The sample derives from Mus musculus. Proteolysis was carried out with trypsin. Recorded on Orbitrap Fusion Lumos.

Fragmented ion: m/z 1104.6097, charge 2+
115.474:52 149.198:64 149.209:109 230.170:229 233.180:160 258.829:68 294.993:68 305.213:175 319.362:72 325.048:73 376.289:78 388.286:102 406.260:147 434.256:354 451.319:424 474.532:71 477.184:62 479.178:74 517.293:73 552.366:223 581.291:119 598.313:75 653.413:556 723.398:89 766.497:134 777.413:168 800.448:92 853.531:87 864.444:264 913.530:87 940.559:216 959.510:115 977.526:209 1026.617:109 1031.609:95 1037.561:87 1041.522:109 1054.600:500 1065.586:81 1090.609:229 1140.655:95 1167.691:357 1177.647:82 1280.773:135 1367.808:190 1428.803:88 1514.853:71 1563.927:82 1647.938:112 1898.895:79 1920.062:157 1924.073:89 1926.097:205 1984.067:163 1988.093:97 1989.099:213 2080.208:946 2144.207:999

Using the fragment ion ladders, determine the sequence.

Precursor neutral mass is 2207.205 Da (m/z 1104.6097, charge state 2+).

y ions, from the C-terminus, starting at water plus a proton (19.018):
y1 451.319: +432.301 = K(+304.21)
y2 552.366: +101.047 = T
y3 653.413: +101.047 = T
y4 766.497: +113.084 = L/I
y5 853.531: +87.034 = S
y6 940.559: +87.028 = S
y7 1054.600: +114.041 = N
y8 1167.691: +113.091 = L/I
y9 1280.773: +113.082 = L/I
y10 1367.808: +87.035 = S
From the last y ion to the intact peptide (MH+): 840.40 = a gap (residues unknown)

The b ladder begins at 1.007 (a proton) and is read from the N-terminus:
b1 434.256: +433.249 = E with the terminal +304.21
b2 581.291: +147.035 = M(+15.99)
b(n) 1041.522: +460.231 = a gap (residues unknown)

Between the cleavages of b 581.291 and y 1367.808, by the precursor mass: 260.12 = a mass that would fit L/I + M(+15.99), or P + Y

Reading, N- to C-terminus: [+304.2071]-EM[+15.9949]<gap 260.12>SLLNSSLTTK[+304.2071] (unresolved stretches are given as masses). Each L may be isoleucine.

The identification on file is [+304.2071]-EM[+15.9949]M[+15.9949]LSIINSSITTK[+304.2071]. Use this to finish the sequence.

The gap of 260.12 is M[+15.9949]L, calculated 260.119.
The whole peptide comes to 2207.204 Da, against 2207.205 measured.

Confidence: 99%
What each peak is: {"y3": 653.413, "y7": 1054.600, "y1": 451.319, "y8": 1167.691, "b1": 434.256, "b5-CH4SO": 864.444, "b7-CH4SO": 1090.609, "y2": 552.366, "y6": 940.559, "b6-CH4SO": 977.526, "y10": 1367.808, "tag ion": 305.213, "b4-CH4SO": 777.413, "a1": 406.260, "y9": 1280.773, "y4": 766.497, "b2": 581.291, "b6": 1041.522, "y5": 853.531, "y12-CH4SO": 1563.927, "b2-CH4SO": 517.293}